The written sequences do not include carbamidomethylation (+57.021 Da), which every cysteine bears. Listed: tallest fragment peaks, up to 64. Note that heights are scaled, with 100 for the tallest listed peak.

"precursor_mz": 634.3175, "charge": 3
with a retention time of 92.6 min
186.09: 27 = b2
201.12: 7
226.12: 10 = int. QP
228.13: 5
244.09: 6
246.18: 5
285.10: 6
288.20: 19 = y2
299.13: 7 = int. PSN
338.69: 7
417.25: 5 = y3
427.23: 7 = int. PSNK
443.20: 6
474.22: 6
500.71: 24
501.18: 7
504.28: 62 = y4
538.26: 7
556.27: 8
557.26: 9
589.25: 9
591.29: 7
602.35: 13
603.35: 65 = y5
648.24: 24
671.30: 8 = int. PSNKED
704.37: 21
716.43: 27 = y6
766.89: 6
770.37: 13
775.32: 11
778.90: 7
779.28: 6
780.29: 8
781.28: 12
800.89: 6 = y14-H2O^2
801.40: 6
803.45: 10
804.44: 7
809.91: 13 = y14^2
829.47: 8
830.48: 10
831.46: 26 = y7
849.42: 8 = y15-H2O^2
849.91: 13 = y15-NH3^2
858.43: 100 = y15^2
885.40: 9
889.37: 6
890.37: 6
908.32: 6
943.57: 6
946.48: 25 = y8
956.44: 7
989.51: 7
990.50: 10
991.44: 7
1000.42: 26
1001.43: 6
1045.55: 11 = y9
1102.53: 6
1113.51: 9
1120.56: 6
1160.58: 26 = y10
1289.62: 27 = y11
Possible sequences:
1. GQPSNKEDVDDLVSQ[+0.9840]LR (99%)
PTMs: deamidation on Q15
Backbone bonds with an ion: 12 of 16
Protein match: Nucleoprotein TPR (TPR, P12270)
Taxon: Homo sapiens
Likely co-fragmented peptide: HM[+15.9949]SEFMECNLNELVK/3 at m/z 632.95, with y2 246.18; b2 285.10; b4 501.18; y5 602.35; b5 648.24; b6 779.28; y8 989.51

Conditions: Organism of origin: Homo sapiens. Peptides were generated by digestion with trypsin. Which fragmentation method? HCD.